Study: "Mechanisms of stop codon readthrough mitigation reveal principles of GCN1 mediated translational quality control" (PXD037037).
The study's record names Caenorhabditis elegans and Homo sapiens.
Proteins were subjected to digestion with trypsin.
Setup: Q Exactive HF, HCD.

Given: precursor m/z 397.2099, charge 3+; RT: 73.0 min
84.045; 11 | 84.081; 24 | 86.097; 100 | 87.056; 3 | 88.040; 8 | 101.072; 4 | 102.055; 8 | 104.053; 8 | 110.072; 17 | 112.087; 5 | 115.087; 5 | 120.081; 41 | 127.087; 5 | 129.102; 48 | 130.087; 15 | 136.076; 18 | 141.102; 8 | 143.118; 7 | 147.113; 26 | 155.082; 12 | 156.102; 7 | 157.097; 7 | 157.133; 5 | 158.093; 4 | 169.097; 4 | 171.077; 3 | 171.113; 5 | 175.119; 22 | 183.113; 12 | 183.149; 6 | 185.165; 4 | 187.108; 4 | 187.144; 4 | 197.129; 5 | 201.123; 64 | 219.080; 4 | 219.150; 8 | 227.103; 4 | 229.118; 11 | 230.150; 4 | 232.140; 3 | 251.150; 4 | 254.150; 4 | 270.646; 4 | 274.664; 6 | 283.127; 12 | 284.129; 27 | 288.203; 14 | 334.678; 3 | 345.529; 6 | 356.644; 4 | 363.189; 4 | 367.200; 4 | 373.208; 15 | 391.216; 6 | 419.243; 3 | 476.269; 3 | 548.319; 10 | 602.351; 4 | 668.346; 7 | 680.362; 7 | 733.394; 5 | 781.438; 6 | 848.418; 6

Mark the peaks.
- imm(E-H2O), 84.05
- imm(K-NH3), 84.08
- imm(L/I), 86.10
- a1, 88.04
- imm(E), 102.06
- imm(M), 104.05
- y1-H2O, 129.10
- y1-NH3, 130.09
- y1, 147.11
- y3++, 187.11
- a2, 201.12
- b2, 229.12
- y6++, 367.20
- y3, 373.21
- y5, 602.35
- y6, 733.39
- y7, 848.42

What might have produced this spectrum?
  DILDMTKPEK: confident